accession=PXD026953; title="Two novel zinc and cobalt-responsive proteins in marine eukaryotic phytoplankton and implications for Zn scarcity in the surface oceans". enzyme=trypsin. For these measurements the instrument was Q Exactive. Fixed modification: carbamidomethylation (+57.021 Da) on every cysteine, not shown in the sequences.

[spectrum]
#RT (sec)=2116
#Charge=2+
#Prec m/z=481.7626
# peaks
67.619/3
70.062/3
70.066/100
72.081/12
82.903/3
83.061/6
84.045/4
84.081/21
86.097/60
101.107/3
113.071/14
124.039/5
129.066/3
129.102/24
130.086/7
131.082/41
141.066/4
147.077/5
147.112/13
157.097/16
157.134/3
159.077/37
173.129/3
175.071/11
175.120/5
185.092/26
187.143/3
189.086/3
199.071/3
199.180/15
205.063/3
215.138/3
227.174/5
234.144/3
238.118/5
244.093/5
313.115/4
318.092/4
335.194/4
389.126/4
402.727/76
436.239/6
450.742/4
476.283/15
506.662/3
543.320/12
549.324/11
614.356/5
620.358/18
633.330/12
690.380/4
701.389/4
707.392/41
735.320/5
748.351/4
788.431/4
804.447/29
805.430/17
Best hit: ASPSALTTSK (0.99)
Chemical formula: C40H71N11O16 | Error: +2.7 ppm | Backbone bonds with an ion: 8 of 9 | Measured neutral mass: 961.511 Da
Identified fragments: 147.112 is y1, 234.144 is y2, 335.194 is y3, 436.239 is y4, 549.324 is y5, 620.358 is y6, 707.392 is y7, 804.447 is y8, 402.727 is y8^2, 159.077 is b2, 129.102 is y1-H2O, 130.086 is y1-NH3, 141.066 is b2-H2O, 238.118 is b3-H2O, 131.082 is a2, 157.097 is internal SP-CO, 185.092 is internal SP, 187.143 is internal LT-CO, 189.086 is internal TS, 215.138 is internal LT, 70.066 is imm P, 84.081 is imm K-NH3, 86.097 is imm L/I, 101.107 is imm K